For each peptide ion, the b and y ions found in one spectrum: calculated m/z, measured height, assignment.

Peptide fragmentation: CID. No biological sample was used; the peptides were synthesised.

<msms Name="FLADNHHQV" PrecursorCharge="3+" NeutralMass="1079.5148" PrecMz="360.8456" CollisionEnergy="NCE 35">
<mzs>261.160 317.656 375.170 410.688 418.196 447.224 467.230 482.225</mzs>
<intensities>12 10 1 100 3 2 18 3</intensities>
<label>"b2" "y5++" "y6++" "y7++" "b7++" "b4" "y8++" "b8++"</label>
</msms>

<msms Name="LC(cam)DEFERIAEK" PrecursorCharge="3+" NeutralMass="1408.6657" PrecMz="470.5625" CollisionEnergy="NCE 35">
<mzs>274.122 276.155 308.692 389.149 446.748 460.277 511.269 518.192 567.766 568.783 616.378 632.287 648.798</mzs>
<intensities>11 1 2 2 7 2 10 1 8 100 1 3 89</intensities>
<label>"b2" "y2" "y5++" "b3" "y7++" "y4" "y8++" "b4" "b9++" "y9++" "y5" "b10++" "y10++"</label>
</msms>

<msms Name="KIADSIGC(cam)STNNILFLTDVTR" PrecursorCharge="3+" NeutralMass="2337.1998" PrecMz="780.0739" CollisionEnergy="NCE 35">
<mzs>276.167 313.223 375.235 426.235 428.250 482.777 490.262 515.282 539.319 574.274 591.310 596.340 628.366 631.296 653.362 685.388 687.838 704.394 744.380 747.402 817.914 845.419 851.462 855.928 874.456 912.470 924.980 932.451 955.986 964.546 982.493 1013.499 1032.027 1049.018 1077.630 1082.551 1147.541 1191.673 1261.584 1374.668 1487.752</mzs>
<intensities>4 1 7 3 5 4 33 7 2 3 58 2 10 17 1 9 96 51 49 6 22 5 96 9 32 2 20 2 2 100 8 2 12 2 5 8 2 2 2 4 2</intensities>
<label>"y2" "b3" "y3" "y7++" "b4" "y8++" "y4" "b5" "y9++" "b11++" "y5" "y10++" "b6" "b12++" "y11++" "b7" "b13++" "y6" "b14++" "y13++" "b15++" "b8" "y7" "y15++" "b16++" "y16++" "b17++" "b9" "y17++" "y8" "b18++" "y18++" "b19++" "y19++" "y9" "b20++" "b11" "y10" "b12" "b13" "b14"</label>
</msms>

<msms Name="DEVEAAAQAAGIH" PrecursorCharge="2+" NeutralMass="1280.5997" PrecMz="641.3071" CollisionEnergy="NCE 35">
<mzs>245.077 269.161 326.182 344.145 397.219 468.257 469.738 473.188 519.272 544.225 583.794 596.315 615.262 667.352 686.299 738.389 809.426 814.358 885.395 938.469 956.432 1013.453 1037.537 1126.537</mzs>
<intensities>10 2 68 8 23 25 6 9 15 13 8 22 29 39 22 29 24 14 27 25 100 4 4 14</intensities>
<label>"b2" "y2" "y3" "b3" "y4" "y5" "y10++" "b4" "y11++" "b5" "y12++" "y6" "b6" "y7" "b7" "y8" "y9" "b8" "b9" "y10" "b10" "b11" "y11" "b12"</label>
</msms>

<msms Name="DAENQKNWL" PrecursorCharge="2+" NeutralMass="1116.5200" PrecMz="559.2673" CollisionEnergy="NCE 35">
<mzs>187.071 316.114 318.181 400.680 401.714 430.157 432.224 466.235 493.720 501.754 686.310 688.378 800.353 802.421 931.463 986.433</mzs>
<intensities>4 6 8 3 2 4 3 10 100 3 5 6 23 13 3 14</intensities>
<label>"b2" "b3" "y2" "b7++" "y6++" "b4" "y3" "y7++" "b8++" "y8++" "b6" "y5" "b7" "y6" "y7" "b8"</label>
</msms>

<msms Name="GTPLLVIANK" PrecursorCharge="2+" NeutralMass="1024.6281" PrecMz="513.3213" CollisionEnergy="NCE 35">
<mzs>256.129 261.156 332.193 369.213 434.287 445.277 482.297 484.811 544.345 581.366 657.429 694.450 765.487 770.513 867.566 879.530</mzs>
<intensities>2 4 4 2 100 6 7 1 7 8 3 4 3 2 7 1</intensities>
<label>"b3" "y2" "y3" "b4" "y8++" "y4" "b5" "y9++" "y5" "b6" "y6" "b7" "b8" "y7" "y8" "b9"</label>
</msms>

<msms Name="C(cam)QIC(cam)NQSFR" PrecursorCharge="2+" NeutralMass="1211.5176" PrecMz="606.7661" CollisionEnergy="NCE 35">
<mzs>175.119 289.096 322.187 402.181 406.179 409.219 462.721 526.751 537.278 562.211 651.321 676.254 804.313 811.352 891.345 924.436 1038.413</mzs>
<intensities>4 39 12 34 6 30 7 3 12 16 29 3 9 100 3 83 6</intensities>
<label>"y1" "b2" "y2" "b3" "y6++" "y3" "y7++" "y8++" "y4" "b4" "y5" "b5" "b6" "y6" "b7" "y7" "b8"</label>
</msms>

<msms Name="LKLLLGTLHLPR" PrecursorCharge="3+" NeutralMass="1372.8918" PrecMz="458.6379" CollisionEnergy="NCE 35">
<mzs>242.186 261.661 272.172 318.203 355.270 368.727 385.256 397.238 453.780 468.354 495.329 510.322 522.315 551.871 566.864 581.438 630.911 635.399 739.508 793.468 852.592 906.552</mzs>
<intensities>16 7 9 1 7 2 10 12 1 2 3 22 12 2 100 7 14 4 1 5 1 3</intensities>
<label>"b2" "y4++" "y2" "y5++" "b3" "y6++" "y3" "y7++" "y8++" "b4" "b9++" "y9++" "y4" "b10++" "y10++" "b5" "y11++" "y5" "b7" "y7" "b8" "y8"</label>
</msms>